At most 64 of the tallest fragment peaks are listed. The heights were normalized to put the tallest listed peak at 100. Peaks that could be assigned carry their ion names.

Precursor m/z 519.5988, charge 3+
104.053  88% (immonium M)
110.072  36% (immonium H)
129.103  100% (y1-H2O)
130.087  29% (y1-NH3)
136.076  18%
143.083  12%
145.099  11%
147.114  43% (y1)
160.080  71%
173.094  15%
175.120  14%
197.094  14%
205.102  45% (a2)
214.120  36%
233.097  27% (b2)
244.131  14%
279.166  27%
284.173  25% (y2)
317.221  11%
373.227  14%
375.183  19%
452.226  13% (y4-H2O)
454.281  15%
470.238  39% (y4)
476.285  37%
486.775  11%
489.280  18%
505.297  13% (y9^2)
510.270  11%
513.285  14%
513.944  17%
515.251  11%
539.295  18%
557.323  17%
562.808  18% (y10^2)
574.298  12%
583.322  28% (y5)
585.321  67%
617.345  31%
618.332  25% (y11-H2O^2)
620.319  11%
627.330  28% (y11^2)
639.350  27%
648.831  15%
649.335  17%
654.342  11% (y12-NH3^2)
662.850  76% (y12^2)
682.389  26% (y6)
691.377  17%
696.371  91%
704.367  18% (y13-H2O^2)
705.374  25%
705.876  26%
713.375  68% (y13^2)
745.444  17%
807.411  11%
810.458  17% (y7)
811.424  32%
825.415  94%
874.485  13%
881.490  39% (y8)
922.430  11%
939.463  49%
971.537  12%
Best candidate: MTAEDKAQVIGEHK (very high)
PTMs: none; Elemental formula: C65H109N19O23S; Calculated mass: 1555.7664 Da; Mass error: +5.2 ppm; Matched intensity: 44%; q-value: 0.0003; Observed mass: 1555.775 Da

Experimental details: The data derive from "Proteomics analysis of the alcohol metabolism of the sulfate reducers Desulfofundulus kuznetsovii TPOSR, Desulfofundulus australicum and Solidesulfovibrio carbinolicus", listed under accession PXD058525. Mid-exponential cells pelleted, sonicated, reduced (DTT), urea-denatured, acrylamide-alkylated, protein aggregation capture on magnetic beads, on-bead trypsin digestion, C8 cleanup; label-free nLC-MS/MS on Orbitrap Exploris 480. Recorded for this sample: material: cells; genotype: wild type; treatment: electron donor: ethanol; dose: 20 mM; medium: sulfate basal medium with cobalt and vitamin B12; time: mid-exponential phase. Digested with trypsin. How were the spectra acquired? On Orbitrap Exploris 480, using HCD.